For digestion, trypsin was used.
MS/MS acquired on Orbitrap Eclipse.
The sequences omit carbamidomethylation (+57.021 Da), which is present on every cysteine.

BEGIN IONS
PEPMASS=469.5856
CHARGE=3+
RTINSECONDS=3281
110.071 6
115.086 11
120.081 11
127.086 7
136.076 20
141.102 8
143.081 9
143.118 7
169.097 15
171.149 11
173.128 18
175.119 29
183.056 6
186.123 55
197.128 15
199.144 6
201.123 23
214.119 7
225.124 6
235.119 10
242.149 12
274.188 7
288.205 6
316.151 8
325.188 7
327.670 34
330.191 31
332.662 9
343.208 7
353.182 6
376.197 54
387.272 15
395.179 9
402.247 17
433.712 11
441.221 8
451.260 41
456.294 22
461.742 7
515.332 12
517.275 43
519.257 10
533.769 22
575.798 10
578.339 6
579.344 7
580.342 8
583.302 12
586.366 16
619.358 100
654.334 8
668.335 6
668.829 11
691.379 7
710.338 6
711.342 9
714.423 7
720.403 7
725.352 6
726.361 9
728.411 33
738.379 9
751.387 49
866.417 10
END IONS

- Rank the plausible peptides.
  AAVVSIDPHN[+0.9840]GAVR 99%

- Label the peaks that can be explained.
  110.071  imm. H
115.086  a2
143.081  b2
175.119  y1
242.149  b3
274.188  y2
316.151  internal SID
327.670  y6(2+)
376.197  y7(2+)
402.247  y4
433.712  y8(2+)
517.275  y5
533.769  y10(2+)
583.302  y11(2+)
654.334  y6
751.387  y7
866.417  y8

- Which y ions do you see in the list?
  y1, y2, y4, y5, y6, y7, y8, y10 and y11.

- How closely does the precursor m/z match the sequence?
  The theoretical value, m/z 469.5844, yields a relative error of +2.6 ppm.

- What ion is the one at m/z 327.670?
  The ion observed at m/z 327.670 is y6(2+). It represents the last 6 residues (HNGAVR), charge 2+.